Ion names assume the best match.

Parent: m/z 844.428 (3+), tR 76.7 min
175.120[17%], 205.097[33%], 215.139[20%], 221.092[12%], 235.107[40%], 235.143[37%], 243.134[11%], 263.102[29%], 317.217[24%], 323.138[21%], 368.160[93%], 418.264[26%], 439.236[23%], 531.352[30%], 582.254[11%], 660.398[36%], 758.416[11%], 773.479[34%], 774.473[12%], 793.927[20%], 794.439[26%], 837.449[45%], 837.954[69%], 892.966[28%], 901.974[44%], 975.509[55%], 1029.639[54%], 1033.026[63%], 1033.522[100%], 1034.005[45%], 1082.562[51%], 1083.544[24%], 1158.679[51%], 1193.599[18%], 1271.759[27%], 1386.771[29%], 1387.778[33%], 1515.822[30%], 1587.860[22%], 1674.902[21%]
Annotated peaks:
205.097 b2
215.139 int LT
221.092 int GY
235.107 int DF-CO
243.134 int LE
263.102 int DF
317.217 y3
368.160 b3
418.264 y4
531.352 y5
582.254 b5
660.398 y6
758.416 y13++
773.479 y7
793.927 y14++
837.449 y15++
837.954 y15++ isotope
892.966 y16-H2O++
901.974 y16++
975.509 y17++
1029.639 y9
1033.026 y18++
1033.522 y18++ isotope
1082.562 y19++
1158.679 y10
1271.759 y11
1386.771 y12
1387.778 y12 isotope
1515.822 y13
Ranked matches:
#1 FGYVDFESAEDLEK[+57.0215]ALELTGLK [70%]
Observed mass: 2530.262 Da

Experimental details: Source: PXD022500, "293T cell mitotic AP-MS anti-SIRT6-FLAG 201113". Sample source (organism): Homo sapiens. Conditions of this sample: strain: HEK293T; material: cells; treatment: paclitaxel (mitotic arrest); time: mitosis; medium: DMEM with 10% fetal bovine serum; extract: anti-FLAG immunoprecipitation, in-gel digest. Digested with trypsin. The instrument was Q Exactive HF, and the fragmentation method was HCD.